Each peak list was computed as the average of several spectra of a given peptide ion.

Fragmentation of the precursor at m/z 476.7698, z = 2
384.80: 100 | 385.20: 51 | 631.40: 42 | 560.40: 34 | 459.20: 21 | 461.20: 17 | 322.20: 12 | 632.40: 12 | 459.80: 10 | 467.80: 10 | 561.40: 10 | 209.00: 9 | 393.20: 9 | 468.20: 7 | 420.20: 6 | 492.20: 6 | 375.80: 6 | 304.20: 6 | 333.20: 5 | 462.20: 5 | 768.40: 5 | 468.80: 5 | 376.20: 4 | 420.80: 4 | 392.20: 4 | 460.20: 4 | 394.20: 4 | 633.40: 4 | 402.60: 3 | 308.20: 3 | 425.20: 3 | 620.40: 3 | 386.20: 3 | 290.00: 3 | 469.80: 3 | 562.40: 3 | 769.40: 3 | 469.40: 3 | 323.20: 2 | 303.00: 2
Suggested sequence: LAHAVQSAR - 99%
Molecular formula: C40H69N15O12
Monoisotopic mass: 951.5250 Da
Share of listed intensity explained: 64%
Fragment matches:
ion	m/z
b3-H2O	304.20
b3	322.20
y3	333.20
y7^2	384.80
b4	393.20
y8^2	420.20
y4	461.20
y4+i	462.20
precursor-H2O^2	467.80
b5	492.20
y5	560.40
y5+i	561.40
b6	620.40
y6	631.40
y6+i	632.40
y7	768.40
y7+i	769.40

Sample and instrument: The sample was sourced from Danio rerio. Fragmentation | CID. Low-resolution MS/MS; allow 0.5 m/z on fragment masses.